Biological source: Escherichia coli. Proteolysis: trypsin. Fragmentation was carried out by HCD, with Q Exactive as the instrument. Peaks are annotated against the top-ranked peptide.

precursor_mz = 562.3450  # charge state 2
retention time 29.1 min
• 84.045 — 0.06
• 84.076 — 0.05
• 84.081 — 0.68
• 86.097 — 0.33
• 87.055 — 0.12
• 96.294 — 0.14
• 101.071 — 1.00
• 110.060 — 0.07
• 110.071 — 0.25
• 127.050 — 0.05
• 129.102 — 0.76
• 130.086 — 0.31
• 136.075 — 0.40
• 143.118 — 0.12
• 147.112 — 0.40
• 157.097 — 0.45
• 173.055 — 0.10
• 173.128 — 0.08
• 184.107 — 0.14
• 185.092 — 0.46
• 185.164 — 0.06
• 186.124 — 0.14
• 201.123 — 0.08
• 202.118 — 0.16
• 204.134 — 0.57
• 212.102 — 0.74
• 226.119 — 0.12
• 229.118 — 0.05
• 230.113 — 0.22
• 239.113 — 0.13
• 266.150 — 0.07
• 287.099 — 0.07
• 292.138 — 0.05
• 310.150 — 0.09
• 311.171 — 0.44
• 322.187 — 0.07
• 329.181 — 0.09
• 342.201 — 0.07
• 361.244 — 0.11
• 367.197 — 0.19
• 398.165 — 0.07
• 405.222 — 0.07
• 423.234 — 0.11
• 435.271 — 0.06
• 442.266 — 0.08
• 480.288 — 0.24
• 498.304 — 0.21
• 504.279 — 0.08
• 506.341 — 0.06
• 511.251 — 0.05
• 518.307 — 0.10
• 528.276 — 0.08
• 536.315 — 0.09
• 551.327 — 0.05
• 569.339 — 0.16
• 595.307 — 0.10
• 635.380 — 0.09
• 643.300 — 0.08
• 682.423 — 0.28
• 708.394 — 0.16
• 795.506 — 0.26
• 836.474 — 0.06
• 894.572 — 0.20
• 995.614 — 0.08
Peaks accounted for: 147.112 y1 +K; 361.244 y3 +TI; 498.304 y4 +H; 569.339 y5 +A; 682.423 y6 +L; 795.506 y7 +I; 894.572 y8 +V; 995.614 y9 +T; 230.113 b2 +(cam)-AT; 329.181 b3 +V; 442.266 b4 +I; 129.102 y1-H2O; 130.086 y1-NH3; 480.288 y4-H2O; 551.327 y5-H2O; 212.102 b2-H2O; 311.171 b3-H2O; 101.071 a1; 202.118 a2; 173.128 int(TV-CO); 201.123 int(TV); 239.113 int(HT); 292.138 int(AHT-H2O); 310.150 int(AHT); 322.187 int(LAH); 423.234 int(LAHT); 435.271 int(ILAH); 84.081 imm K-NH3; 86.097 imm L/I; 110.071 imm H
Interpretation: (cam)-ATVILAHTIK
P(correct): 80%
Precursor neutral mass: 1122.675 Da